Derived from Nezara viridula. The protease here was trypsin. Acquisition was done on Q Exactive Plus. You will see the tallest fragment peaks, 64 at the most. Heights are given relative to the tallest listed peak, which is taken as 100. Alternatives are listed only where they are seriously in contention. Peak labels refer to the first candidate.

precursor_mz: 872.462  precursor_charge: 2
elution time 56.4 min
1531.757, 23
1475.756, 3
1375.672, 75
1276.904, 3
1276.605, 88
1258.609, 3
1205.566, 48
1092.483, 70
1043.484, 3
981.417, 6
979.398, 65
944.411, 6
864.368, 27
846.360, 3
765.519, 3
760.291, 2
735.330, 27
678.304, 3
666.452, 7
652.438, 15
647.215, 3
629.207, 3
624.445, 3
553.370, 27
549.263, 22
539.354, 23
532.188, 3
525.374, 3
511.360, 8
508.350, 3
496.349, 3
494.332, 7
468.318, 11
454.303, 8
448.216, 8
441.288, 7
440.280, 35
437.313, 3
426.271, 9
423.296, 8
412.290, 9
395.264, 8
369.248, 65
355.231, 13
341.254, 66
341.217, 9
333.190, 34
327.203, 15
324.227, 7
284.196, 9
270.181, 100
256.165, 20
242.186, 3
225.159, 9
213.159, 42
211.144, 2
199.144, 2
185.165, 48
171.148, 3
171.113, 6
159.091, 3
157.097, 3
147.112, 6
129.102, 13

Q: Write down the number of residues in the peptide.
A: Its length is 16 residues.

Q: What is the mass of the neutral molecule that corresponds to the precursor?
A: 1742.909 Da, calculated as (m/z − 1.00728) × 2.

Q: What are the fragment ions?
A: {"y1": 147.112, "y2": 333.190, "y3": 448.216, "y4": 549.263, "y5": 678.304, "y6": 735.330, "y7": 864.368, "y8": 979.398, "y9": 1092.483, "y10": 1205.566, "y11": 1276.605, "y12": 1375.672, "y14": 1531.757, "b2": 213.159, "b3": 270.181, "b4": 369.248, "b5": 468.318, "b6": 539.354, "b7": 652.438, "b8": 765.519, "y1-H2O": 129.102, "y7-H2O": 846.360, "a2": 185.165, "a3": 242.186, "a4": 341.254, "a6": 511.360, "a7": 624.445, "internal-GV": 157.097, "internal-LG": 171.113, "internal-VV-CO": 171.148, "internal-VV": 199.144, "internal-GVV": 256.165, "internal-VAL": 284.196, "internal-GVVA": 327.203, "imm W": 159.091}

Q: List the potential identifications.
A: {"VLGVVALIDEGETDWK": "99%"}